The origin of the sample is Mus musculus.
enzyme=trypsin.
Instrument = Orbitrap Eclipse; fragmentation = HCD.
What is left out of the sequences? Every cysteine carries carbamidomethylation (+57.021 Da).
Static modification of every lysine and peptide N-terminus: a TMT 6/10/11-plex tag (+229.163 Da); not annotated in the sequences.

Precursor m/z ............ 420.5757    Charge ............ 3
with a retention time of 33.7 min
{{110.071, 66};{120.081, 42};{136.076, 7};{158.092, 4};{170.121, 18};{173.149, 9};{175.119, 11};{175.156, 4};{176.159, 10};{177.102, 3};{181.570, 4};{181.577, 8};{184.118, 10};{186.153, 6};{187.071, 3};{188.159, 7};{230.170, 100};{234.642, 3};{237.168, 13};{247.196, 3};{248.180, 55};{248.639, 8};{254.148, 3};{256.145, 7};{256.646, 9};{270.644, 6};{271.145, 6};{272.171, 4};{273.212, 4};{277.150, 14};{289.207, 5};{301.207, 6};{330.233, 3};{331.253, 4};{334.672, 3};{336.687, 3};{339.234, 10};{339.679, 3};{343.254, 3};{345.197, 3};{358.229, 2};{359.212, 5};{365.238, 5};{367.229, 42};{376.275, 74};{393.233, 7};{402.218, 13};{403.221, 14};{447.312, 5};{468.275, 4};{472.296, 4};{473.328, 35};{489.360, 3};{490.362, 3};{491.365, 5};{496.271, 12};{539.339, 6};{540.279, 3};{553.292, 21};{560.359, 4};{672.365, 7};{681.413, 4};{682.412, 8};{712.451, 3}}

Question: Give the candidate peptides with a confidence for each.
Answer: HEGFSPK (confident, 98%)

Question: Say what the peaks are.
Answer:
m/z 230.170: tag ion
m/z 376.275: y1
m/z 110.071: immonium H
m/z 367.229: b1
m/z 120.081: immonium F
m/z 473.328: y2
m/z 553.292: b3
m/z 277.150: b3^2+
m/z 237.168: y2^2+
m/z 496.271: b2
m/z 184.118: b1^2+
m/z 339.234: a1
m/z 248.639: b2^2+
m/z 272.171: y3-NH3^2+
m/z 468.275: a2
m/z 560.359: y3
m/z 187.071: int(EG)

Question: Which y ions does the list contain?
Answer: y1, y2 and y3.

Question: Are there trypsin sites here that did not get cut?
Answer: No.